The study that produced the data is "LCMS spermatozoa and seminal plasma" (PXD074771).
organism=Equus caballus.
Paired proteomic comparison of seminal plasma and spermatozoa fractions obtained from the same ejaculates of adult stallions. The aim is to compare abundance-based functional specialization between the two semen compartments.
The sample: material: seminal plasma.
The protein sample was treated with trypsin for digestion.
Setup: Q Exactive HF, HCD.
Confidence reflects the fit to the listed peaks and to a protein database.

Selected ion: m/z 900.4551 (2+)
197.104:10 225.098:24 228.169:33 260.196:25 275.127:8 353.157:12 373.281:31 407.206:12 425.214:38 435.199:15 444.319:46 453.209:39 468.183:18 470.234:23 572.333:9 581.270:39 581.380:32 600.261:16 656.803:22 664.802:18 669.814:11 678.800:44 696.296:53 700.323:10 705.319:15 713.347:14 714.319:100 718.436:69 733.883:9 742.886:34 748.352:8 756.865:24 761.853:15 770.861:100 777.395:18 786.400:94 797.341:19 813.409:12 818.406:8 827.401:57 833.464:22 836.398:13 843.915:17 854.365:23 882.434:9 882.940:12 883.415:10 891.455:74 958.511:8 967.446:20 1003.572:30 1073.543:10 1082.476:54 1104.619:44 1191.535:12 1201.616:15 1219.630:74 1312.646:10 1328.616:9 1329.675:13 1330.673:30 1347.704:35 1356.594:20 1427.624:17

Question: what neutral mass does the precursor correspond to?
1798.896 Da, obtained as 2 × (m/z − 1.00728).

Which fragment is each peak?
260.196 → y_2 +LK
373.281 → y_3 +L
444.319 → y_4 +A
581.380 → y_5 +H
718.436 → y_6 +H
833.464 → y_7 +D
1003.572 → y_9 +GI
1104.619 → y_10 +T
1347.704 → y_12 +QD
742.886 → y_13(2+) +H
786.400 → y_14(2+) +S
843.915 → y_15(2+) +D
453.209 → b_4
581.270 → b_5 +Q
696.296 → b_6 +D
797.341 → b_7 +T
854.365 → b_8 +G
967.446 → b_9 +I
1082.476 → b_10 +D
1356.594 → b_12 +HH
678.800 → b_12(2+)
1427.624 → b_13 +A
714.319 → b_13(2+)
770.861 → b_14(2+) +L
827.401 → b_15(2+) +L
1330.673 → y_12-NH3
733.883 → y_13-H2O(2+)
777.395 → y_14-H2O(2+)
435.199 → b_4-H2O
705.319 → b_13-H2O(2+)
761.853 → b_14-H2O(2+)
425.214 → a_4
891.455 → parent-H2O(2+)
197.104 → internal SH-CO
225.098 → internal SH
275.127 → internal HH
353.157 → internal SHQ
468.183 → internal DSHQ

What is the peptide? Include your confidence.
LDSHQDTGIDHHALLK
Conf.: 99%

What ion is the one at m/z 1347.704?
m/z 1347.704 corresponds to y_12, i.e. the last 12 residues (QDTGIDHHALLK), charge 1+.